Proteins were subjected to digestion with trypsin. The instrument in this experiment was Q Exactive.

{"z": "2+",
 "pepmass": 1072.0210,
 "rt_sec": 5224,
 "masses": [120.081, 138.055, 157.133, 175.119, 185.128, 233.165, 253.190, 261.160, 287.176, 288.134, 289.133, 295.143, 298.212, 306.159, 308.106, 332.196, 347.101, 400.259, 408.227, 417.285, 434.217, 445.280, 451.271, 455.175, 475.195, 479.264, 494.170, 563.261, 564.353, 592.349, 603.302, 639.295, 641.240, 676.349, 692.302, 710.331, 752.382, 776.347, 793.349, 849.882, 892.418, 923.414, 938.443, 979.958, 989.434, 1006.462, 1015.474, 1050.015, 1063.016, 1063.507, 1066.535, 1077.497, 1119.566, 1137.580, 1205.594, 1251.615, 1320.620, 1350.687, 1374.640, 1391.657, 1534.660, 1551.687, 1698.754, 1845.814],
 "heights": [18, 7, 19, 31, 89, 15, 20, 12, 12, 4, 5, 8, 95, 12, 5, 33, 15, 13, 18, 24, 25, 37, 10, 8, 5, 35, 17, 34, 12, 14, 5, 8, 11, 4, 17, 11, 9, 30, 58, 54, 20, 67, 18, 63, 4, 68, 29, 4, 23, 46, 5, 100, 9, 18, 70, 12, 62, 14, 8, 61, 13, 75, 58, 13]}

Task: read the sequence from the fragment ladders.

Since the precursor at m/z 1072.0210 has charge 2+, its neutral mass is 2142.027 Da.

For the y series, read from the C-terminus and start from water plus a proton (19.018):
y1 175.119: +156.101 = R
y2 306.159: +131.040 = M
y3 434.217: +128.058 = Q
y4 563.261: +129.044 = E
y5 692.302: +129.041 = E
y6 793.349: +101.047 = T
y7 892.418: +99.069 = V
y8 1006.462: +114.044 = N
y9 1077.497: +71.035 = A
y10 1205.594: +128.097 = K
y11 1320.620: +115.026 = D
y12 1391.657: +71.037 = A
y13 1551.687: +160.030 = C(+57.02)
y14 1698.754: +147.067 = F
y15 1845.814: +147.060 = F
Delta mass, final y ion to intact peptide (MH+): 297.22 = a gap, left open

In the b series, reading runs from the N-terminus and begins at a proton (1.007):
b2 185.128: +184.121 = a gap (could be A + L/I, in either order)
b3 298.212: +113.084 = L/I
b4 445.280: +147.068 = F
b5 592.349: +147.069 = F
b6 752.382: +160.033 = C(+57.02)
b? 938.443: +186.061 = a gap (could be W, or A + D, or E + G, in either order)
b? 1066.535: +128.092 = K
b? 1137.580: +71.045 = A
b? 1251.615: +114.035 = N
b? 1350.687: +99.072 = V

Combined: (184.121 Da)LFFC[Carbamidomethyl]ADKANVTEEQMR. These steps give only the mass of each gap. L stands for leucine or isoleucine, which have the same mass.

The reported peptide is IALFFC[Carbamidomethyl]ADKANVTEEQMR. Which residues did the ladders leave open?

184.121 = IA (calculated 184.121)
Whole peptide: calculated 2142.024 Da, measured 2142.027.

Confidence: 99%
Fragment annotation: 120.081 (imm. F), 157.133 (a_2), 175.119 (y_1), 185.128 (b_2), 233.165 (int LF-CO), 261.160 (int LF), 289.133 (y_2-NH3), 295.143 (int FF), 298.212 (b_3), 306.159 (y_2), 308.106 (int FC[Carbamidomethyl]), 332.196 (int ALF), 347.101 (int C[Carbamidomethyl]AD), 408.227 (int LFF), 417.285 (a_4), 434.217 (y_3), 445.280 (b_4), 455.175 (int FFC[Carbamidomethyl]), 475.195 (int C[Carbamidomethyl]ADK), 479.264 (int ALFF), 494.170 (int FC[Carbamidomethyl]AD), 563.261 (y_4), 564.353 (a_5), 592.349 (b_5), 603.302 (y_10^2), 692.302 (y_5), 752.382 (b_6), 776.347 (y_13^2), 793.349 (y_6), 849.882 (y_14^2), 892.418 (y_7), 923.414 (y_15^2), 938.443 (b_8), 979.958 (y_16^2), 989.434 (y_8-NH3), 1006.462 (y_8), 1015.474 (y_17^2), 1063.016 (prec-H2O^2), 1063.507 (prec-NH3^2), 1066.535 (b_9), 1077.497 (y_9), 1119.566 (b_10-H2O), 1137.580 (b_10), 1205.594 (y_10), 1251.615 (b_11), 1320.620 (y_11), 1350.687 (b_12), 1374.640 (y_12-NH3), 1391.657 (y_12), 1534.660 (y_13-NH3), 1551.687 (y_13), 1698.754 (y_14), 1845.814 (y_15)